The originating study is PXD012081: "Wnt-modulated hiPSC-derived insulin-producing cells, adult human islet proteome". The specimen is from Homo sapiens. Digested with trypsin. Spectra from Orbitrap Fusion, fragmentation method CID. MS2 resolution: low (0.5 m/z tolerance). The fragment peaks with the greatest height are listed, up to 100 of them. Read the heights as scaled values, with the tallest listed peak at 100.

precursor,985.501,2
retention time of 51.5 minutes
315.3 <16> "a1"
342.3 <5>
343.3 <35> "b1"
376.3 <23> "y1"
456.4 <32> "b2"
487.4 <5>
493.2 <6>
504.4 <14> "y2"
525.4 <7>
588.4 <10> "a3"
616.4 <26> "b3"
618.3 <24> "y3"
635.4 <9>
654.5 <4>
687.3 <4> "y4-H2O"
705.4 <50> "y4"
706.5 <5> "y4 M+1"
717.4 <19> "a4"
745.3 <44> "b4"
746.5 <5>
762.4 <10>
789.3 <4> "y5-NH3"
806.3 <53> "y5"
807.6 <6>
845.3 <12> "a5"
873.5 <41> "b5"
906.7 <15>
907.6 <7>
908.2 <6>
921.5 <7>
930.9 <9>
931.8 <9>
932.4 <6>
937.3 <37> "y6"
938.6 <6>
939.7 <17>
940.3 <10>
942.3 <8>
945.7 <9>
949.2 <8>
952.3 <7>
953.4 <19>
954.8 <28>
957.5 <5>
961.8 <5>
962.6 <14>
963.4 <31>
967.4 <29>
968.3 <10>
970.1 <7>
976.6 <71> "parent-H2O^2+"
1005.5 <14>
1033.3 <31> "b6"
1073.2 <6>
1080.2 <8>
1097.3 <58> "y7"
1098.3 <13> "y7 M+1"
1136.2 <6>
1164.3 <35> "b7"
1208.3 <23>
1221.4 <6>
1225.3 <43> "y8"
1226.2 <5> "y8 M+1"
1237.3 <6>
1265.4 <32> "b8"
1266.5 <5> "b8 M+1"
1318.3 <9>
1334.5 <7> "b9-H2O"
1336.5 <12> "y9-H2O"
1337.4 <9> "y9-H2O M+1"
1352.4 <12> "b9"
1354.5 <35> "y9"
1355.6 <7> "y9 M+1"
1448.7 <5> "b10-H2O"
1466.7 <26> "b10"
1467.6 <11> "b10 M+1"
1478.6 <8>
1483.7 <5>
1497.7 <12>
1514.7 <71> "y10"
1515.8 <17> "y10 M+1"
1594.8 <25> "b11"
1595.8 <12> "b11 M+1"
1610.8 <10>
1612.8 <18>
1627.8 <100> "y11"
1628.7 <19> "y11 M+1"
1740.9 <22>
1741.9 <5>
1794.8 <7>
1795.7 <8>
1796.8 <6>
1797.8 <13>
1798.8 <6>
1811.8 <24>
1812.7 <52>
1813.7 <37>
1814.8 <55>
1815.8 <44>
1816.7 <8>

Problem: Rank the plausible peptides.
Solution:
1. [TMT6plex]-ILC[Carbamidomethyl]EQC[Carbamidomethyl]MTSNQK[TMT6plex] (0.99)

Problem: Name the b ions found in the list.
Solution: b1, b2, b3, b4, b5, b6, b7, b8, b9, b10 and b11.

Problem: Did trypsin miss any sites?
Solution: No.